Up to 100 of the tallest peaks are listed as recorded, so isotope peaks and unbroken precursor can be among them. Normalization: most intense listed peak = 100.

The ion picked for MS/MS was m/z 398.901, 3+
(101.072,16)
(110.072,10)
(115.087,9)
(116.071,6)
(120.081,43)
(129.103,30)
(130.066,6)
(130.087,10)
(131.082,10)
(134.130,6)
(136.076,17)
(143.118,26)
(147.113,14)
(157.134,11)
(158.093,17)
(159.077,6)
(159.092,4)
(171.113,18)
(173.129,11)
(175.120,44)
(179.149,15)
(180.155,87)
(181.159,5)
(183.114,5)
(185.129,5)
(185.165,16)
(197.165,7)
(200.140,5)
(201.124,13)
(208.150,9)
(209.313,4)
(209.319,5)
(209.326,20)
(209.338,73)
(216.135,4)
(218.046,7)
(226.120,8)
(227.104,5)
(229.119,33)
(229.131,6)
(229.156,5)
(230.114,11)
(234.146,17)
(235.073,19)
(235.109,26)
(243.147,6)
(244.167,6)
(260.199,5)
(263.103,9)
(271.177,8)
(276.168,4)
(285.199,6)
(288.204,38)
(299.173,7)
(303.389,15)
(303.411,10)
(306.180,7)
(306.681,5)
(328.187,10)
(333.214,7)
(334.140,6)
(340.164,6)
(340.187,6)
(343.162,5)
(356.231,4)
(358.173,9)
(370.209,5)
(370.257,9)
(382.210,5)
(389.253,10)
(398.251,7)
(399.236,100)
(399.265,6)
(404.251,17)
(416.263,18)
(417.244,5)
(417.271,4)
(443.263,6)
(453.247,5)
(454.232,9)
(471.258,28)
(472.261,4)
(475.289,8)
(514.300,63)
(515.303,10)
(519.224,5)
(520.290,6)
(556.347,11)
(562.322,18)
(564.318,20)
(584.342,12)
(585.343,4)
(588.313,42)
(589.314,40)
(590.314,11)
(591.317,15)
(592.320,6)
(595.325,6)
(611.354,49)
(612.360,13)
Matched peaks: 175.12 [y1], 288.20 [y2], 417.24 [y3], 514.30 [y4], 611.35 [y5], 306.18 [y5(2+)], 243.15 [b2], 358.17 [b3], 471.26 [b4], 584.34 [b5], 158.09 [y1-17], 271.18 [y2-17], 399.24 [y3-18], 226.12 [b2-17], 340.16 [b3-18], 453.25 [b4-18], 454.23 [b4-17], 443.26 [a4], 556.35 [a5], 340.19 [int. PEL], 343.16 [int. NDI], 306.68 [y5(2+) M+1], 472.26 [b4 M+1], 515.30 [y4 M+1], 585.34 [b5 M+1], 612.36 [y5 M+1]
Suggested sequence: KNDILPPELR
Probability correct: 0.99
Modified residues: none | Elemental formula: C53H91N15O16 | Share of listed intensity explained: 32% | Cleavages seen: 8 of 9 | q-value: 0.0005 | Residues the ladder does not order: K1-N2

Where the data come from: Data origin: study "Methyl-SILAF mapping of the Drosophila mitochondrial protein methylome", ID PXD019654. Sample: Drosophila melanogaster. Peptides were generated by digestion with trypsin. Tandem mass spectra were obtained by HCD.